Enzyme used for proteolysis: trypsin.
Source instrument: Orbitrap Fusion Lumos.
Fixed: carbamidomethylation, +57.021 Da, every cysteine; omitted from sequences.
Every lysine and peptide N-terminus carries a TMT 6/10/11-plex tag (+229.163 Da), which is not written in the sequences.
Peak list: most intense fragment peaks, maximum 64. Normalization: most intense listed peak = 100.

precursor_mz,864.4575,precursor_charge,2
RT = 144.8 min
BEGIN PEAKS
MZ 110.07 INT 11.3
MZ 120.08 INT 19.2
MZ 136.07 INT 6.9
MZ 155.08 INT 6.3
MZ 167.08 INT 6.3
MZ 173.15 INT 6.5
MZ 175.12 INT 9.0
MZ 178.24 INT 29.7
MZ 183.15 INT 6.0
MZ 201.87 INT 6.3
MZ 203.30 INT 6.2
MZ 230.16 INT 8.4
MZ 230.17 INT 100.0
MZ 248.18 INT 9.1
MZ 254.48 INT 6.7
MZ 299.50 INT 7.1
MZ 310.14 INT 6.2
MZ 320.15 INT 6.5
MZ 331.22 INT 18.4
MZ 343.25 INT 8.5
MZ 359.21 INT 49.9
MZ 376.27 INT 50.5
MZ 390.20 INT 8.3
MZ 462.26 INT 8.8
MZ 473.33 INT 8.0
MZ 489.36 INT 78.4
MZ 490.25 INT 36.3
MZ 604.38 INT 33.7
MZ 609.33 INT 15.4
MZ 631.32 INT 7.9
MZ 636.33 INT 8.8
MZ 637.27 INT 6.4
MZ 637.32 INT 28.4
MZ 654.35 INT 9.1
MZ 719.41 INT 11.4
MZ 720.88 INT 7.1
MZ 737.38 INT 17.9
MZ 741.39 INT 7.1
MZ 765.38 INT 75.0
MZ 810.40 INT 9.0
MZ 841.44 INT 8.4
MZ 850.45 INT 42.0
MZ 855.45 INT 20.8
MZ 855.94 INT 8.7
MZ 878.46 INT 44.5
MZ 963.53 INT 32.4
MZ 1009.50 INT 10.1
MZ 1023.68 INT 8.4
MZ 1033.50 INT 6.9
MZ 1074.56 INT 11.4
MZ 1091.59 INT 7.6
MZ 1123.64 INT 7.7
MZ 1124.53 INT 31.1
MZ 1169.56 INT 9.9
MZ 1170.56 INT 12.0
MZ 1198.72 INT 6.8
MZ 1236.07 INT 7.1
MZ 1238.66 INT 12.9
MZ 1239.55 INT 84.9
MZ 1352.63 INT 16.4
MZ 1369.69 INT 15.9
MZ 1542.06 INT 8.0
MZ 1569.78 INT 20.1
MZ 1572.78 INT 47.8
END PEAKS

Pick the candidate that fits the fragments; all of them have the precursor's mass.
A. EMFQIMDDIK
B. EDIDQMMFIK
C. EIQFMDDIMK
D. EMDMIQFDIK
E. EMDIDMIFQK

EMFQIMDDIK, labeled A. Count of matched b and y ions: 18 for A, 6 for B, 6 for C, 11 for D and 7 for E.

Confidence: firm
Peak labels:
| m/z | ion |
|---|---|
| 230.17 | tag ion |
| 1239.55 | b8 |
| 489.36 | y2 |
| 765.38 | b4 |
| 376.27 | y1 |
| 359.21 | b1 |
| 878.46 | b5 |
| 850.45 | y5 |
| 490.25 | b2 |
| 604.38 | y3 |
| 963.53 | y6 |
| 1124.53 | b7 |
| 637.32 | b3 |
| 855.45 | precursor-H2O²⁺ |
| 120.08 | immonium F |
| 331.22 | a1 |
| 737.38 | a4 |
| 1352.63 | b9 |
| 1369.69 | y9 |
| 609.33 | a3 |
| 1238.66 | y8 |
| 719.41 | y4 |
| 1074.56 | y7-NH3 |
| 1009.50 | b6 |
| 462.26 | a2 |
| 855.94 | precursor-NH3²⁺ |
| 1091.59 | y7 |